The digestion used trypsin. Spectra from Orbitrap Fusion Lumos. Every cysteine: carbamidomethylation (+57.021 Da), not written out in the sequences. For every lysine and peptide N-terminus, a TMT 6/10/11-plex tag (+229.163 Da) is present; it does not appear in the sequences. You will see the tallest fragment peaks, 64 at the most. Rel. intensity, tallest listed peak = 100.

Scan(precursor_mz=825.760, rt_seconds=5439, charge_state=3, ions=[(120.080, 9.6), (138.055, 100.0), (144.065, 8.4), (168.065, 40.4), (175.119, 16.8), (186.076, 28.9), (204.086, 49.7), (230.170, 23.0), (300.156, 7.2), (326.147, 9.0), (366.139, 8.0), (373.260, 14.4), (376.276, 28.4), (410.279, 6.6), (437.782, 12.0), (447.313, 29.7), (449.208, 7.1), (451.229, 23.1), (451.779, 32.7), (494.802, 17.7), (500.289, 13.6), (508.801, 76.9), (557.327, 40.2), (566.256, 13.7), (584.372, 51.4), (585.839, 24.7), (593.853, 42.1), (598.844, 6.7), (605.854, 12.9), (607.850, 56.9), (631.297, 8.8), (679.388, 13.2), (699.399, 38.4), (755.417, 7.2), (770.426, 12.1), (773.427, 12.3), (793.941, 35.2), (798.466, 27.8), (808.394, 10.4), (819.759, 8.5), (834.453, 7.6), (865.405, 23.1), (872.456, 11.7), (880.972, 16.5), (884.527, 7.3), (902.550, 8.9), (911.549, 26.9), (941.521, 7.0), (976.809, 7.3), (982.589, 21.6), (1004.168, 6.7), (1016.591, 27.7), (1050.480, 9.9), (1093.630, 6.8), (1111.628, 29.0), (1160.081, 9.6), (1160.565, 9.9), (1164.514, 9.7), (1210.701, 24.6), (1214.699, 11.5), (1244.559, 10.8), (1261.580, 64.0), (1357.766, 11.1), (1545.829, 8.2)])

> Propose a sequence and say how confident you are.
KWENPTPNNAGLEDFER
Confidence: 0.99

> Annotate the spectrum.
ion	m/z
imm(F)	120.08
y1	175.12
cleaved tag	230.17
int(GLE)	300.16
int(PNN)	326.15
y3	451.23
b3(2+)	451.78
b4-17(2+)	500.29
b4(2+)	508.80
b5(2+)	557.33
y4	566.26
b6-18(2+)	598.84
b6(2+)	607.85
y11(2+)	631.30
b9(2+)	770.43
prec-18(3+)	819.76
b11(2+)	834.45
y7	865.41
b3	902.55
b4	1016.59
y9	1050.48
b6	1214.70
y11-17	1244.56
y11	1261.58

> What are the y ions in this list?
y1, y3, y4, y7, y9 and y11.

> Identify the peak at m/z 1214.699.
Assignment for m/z 1214.699: b6, i.e. the first 6 residues (KWENPT), charge 1+.